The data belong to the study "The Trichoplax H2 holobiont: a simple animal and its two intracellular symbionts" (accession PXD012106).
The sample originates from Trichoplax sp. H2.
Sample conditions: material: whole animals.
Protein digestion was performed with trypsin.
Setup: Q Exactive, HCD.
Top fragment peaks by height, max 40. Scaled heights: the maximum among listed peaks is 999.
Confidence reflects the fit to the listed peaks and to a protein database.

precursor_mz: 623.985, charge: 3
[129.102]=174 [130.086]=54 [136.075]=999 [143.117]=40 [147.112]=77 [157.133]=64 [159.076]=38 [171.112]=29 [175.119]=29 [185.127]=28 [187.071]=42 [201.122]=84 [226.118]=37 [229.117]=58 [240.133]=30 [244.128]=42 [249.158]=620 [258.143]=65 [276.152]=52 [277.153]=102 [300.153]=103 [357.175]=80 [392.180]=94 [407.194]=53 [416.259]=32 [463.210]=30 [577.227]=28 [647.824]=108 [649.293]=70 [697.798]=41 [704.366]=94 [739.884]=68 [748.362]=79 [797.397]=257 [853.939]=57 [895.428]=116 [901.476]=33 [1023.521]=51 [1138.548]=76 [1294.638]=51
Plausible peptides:
1. YLDAIGVDKFVNQMEK (99%)
Modifications: none
Calculated mass: 1868.9342 Da
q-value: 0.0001
Protein: enoyl-CoA hydratase (TRIADDRAFT_58079, B3S2M5)
Location: 692-707
Precursor neutral mass: 1868.933 Da
Order not shown by the fragments: G6-V7, N12-Q13
Fragment annotation: {"immonium Y": 136.075, "a2": 249.158, "y14++": 797.397, "y1-H2O": 129.102, "y7": 895.428, "y11++": 647.824, "int LDA": 300.153, "b2": 277.153, "y12++": 704.366, "b3": 392.180, "int LD-CO": 201.122, "int DAIG": 357.175, "y6": 748.362, "y1": 147.112, "y9": 1138.548, "y5": 649.293, "y13++": 739.884, "y2-H2O": 258.143, "int AI-CO": 157.133, "int LD": 229.117, "y15++": 853.939, "y1-NH3": 130.086, "y3": 407.194, "y2": 276.152, "y8": 1023.521, "y11": 1294.638, "int DA": 187.071, "int DK": 244.128, "int IG-CO": 143.117, "int DA-CO": 159.076, "int IG": 171.112, "int AI": 185.127}